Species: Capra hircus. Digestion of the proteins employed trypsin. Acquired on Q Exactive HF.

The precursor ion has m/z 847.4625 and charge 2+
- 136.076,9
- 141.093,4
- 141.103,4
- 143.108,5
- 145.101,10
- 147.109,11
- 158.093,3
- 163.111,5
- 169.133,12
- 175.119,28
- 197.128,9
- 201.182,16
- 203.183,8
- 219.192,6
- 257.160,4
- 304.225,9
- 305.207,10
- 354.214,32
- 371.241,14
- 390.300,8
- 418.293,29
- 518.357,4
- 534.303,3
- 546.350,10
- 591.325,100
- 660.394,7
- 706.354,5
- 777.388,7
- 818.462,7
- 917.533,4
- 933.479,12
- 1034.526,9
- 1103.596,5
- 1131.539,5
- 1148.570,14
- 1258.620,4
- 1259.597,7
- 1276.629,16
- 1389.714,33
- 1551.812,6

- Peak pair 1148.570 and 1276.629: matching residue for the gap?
  Peak-to-peak difference 128.059; matches glutamine (Q), residue mass 128.059.

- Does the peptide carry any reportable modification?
  Yes; an iTRAQ 8-plex tag on the N-terminus.

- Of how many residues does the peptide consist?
  Number of residues: 13.

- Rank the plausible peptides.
  (itraq8)-LQNTGVADGYPVR, 99%

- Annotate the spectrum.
  136.076 = imm(Y), 158.093 = y1-NH3, 169.133 = PV-CO internal, 175.119 = y1, 197.128 = PV internal, 257.160 = y2-NH3, 354.214 = y3-NH3, 371.241 = y3, 390.300 = a1, 418.293 = b1, 518.357 = a2, 534.303 = y4, 546.350 = b2, 591.325 = y5, 660.394 = b3, 706.354 = y6, 777.388 = y7, 818.462 = b5, 917.533 = b6, 933.479 = y9, 1034.526 = y10, 1103.596 = b8, 1131.539 = y11-NH3, 1148.570 = y11, 1258.620 = y12-H2O, 1259.597 = y12-NH3, 1276.629 = y12

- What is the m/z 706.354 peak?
  The signal at m/z 706.354 is annotated y6: the last 6 residues (DGYPVR), charge 1+.

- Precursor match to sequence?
  The calculated m/z comes out at 847.4624, for an error of +0.2 ppm.

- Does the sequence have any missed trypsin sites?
  Count: 0.

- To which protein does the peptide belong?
  Palladin (PALLD, A0A452G6Q2), residues 1202 to 1214 (other genes whose proteins hold it: 1).